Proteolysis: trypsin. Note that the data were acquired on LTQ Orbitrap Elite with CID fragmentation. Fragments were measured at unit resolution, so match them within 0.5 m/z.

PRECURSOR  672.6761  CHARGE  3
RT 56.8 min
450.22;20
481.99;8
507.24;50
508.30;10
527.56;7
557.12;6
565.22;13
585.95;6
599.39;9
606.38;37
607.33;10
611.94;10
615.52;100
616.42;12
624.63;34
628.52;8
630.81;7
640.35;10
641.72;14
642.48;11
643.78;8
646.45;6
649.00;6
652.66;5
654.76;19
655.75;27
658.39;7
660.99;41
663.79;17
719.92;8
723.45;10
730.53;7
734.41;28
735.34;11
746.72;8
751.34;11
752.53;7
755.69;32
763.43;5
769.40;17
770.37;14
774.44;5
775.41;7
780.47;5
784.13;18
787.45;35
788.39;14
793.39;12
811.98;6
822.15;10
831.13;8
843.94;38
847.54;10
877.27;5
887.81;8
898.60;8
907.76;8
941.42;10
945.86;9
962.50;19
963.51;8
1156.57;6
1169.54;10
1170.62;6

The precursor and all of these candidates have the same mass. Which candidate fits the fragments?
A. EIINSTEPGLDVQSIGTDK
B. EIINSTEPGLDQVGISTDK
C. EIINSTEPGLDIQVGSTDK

C (EIINSTEPGLDIQVGSTDK).

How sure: very high, 99%
Ion assignments: y4+ 450.22 | y9++ 481.99 | y5+ 507.24 | y5+ isotope 508.30 | y6+ 606.38 | y6+ isotope 607.33 | y12++ 615.52 | b6-H2O+ 640.35 | b12++ 641.72 | b6+ 658.39 | y14++ 730.53 | y7+ 734.41 | y7+ isotope 735.34 | b14++ 755.69 | b7-H2O+ 769.40 | b15++ 784.13 | b7+ 787.45 | b7+ isotope 788.39 | y16++ 831.13 | y8+ 847.54 | y17++ 887.81 | b9+ 941.42 | y9+ 962.50 | y9+ isotope 963.51 | b11+ 1169.54 | b11+ isotope 1170.62